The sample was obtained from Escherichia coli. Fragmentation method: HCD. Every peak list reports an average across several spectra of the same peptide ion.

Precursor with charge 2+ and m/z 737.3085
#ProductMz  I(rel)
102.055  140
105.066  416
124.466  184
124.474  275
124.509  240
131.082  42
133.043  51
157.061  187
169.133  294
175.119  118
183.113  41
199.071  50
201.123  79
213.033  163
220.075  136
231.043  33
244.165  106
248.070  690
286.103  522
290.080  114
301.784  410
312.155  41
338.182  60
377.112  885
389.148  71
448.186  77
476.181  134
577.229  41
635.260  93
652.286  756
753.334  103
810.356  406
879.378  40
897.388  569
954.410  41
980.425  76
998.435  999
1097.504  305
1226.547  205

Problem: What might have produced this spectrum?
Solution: SC[Carbamidomethyl]EVTSGTPGC[Carbamidomethyl]YR
Probability: 99%

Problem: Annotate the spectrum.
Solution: {"998.435": "y9", "377.112": "b3", "652.286": "y5", "248.070": "b2", "897.388": "y8", "810.356": "y7", "1097.504": "y10", "1226.547": "y11", "102.055": "imm E", "220.075": "a2", "476.181": "b4", "175.119": "y1", "290.080": "internal C[Carbamidomethyl]E", "753.334": "y6", "635.260": "y5-17", "201.123": "internal VT", "448.186": "a4", "980.425": "y9-18", "389.148": "internal C[Carbamidomethyl]EV", "338.182": "y2", "133.043": "imm C(cam)", "183.113": "internal VT-18", "577.229": "b5", "879.378": "y8-18"}